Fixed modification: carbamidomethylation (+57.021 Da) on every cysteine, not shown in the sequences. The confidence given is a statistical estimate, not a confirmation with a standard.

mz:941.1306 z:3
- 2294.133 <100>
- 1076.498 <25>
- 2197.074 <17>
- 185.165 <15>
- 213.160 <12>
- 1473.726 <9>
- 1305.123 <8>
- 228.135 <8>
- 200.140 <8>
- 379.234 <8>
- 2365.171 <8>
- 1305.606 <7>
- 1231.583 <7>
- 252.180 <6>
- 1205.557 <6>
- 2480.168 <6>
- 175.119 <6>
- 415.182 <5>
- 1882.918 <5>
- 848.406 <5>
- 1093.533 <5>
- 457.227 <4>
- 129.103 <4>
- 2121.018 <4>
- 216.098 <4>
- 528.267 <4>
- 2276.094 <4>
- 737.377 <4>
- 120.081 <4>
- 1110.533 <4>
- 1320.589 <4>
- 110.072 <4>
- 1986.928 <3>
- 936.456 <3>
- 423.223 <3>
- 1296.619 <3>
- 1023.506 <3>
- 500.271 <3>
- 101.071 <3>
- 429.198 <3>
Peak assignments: immonium Q 101.071, immonium H 110.072, a2 185.165, b2 213.160, y3 379.234, internal-VEDA 415.182, internal-PPID 423.223, b4 457.227, a5 500.271, b5 528.267, y7-NH3 848.406, y17^2 936.456, y9 1023.506, y11 1231.583, y24-NH3^2 1296.619, y24^2 1305.123, b18-NH3 1882.918, y18 1986.928, y20 2197.074, y21-H2O 2276.094, y21 2294.133, y22 2365.171, y23 2480.168
Top candidate: IVEDAPPIDLQAEAQHATGEVEEPPR(+10)
Confidence: 90%
Monoisotopic mass: 2820.3805 Da; Explained intensity: 68%; Bond coverage: 10 of 25; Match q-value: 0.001; Neutral mass: 2820.370 Da

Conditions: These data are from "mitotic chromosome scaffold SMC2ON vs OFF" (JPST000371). The origin of the sample is Gallus gallus. Recorded for this sample: material: mitotic chromosome scaffold; silac mix: SMC2 on versus SMC2 off. The enzyme used for digestion was trypsin. Tandem mass spectra were obtained on LTQ Orbitrap Velos.